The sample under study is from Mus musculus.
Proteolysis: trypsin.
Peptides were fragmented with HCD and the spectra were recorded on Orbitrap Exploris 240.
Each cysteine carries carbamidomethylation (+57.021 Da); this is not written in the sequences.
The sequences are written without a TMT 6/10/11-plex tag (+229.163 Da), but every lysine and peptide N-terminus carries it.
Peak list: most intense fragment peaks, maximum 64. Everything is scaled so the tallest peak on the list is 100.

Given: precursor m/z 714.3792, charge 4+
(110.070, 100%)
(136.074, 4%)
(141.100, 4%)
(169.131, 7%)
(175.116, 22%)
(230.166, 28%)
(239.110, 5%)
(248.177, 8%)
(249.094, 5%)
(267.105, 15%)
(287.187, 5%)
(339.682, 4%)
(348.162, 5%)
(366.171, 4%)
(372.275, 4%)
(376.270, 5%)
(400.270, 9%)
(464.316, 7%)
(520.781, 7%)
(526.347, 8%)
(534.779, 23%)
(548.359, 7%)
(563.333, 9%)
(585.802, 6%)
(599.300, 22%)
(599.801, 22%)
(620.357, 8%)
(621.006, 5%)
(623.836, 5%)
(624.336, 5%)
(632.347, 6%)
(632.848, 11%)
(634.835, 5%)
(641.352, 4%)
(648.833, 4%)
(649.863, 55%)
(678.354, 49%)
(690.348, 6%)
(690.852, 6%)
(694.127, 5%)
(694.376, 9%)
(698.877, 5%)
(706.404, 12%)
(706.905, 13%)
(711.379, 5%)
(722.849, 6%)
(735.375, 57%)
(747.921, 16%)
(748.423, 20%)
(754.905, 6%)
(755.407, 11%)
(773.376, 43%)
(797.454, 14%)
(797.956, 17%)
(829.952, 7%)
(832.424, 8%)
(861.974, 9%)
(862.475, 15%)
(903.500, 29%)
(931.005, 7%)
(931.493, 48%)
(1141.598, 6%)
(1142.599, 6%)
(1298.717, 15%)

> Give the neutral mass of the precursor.
Neutral mass = 4 × (m/z − 1.00728) = 2853.488 Da.

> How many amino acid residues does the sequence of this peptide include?
23 residues.

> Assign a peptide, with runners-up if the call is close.
GLYDGPVHEVM[+15.9949]LPAKPGSGTQAR
Confidence: 99%

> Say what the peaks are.
110.07,imm(H)
136.07,imm(Y)
175.12,y1
230.17,whole tag
239.11,int(HE-CO)
249.09,int(HE-H2O)
267.11,int(HE)
287.19,b1
348.16,int(VHE-H2O)
366.17,int(VHE)
372.28,a2
400.27,b2
526.35,int(PAK)
534.78,b8^2+
563.33,b3
599.30,b9^2+
599.80,b9^2+ isotope
641.35,y11-NH3^2+
648.83,b10^2+
649.86,y11^2+
678.35,b4
706.40,y12^2+
706.91,y12^2+ isotope
735.38,b5
773.38,y8
832.42,b6
903.50,a7
931.49,b7
1298.72,y11

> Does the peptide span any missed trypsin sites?
No missed sites.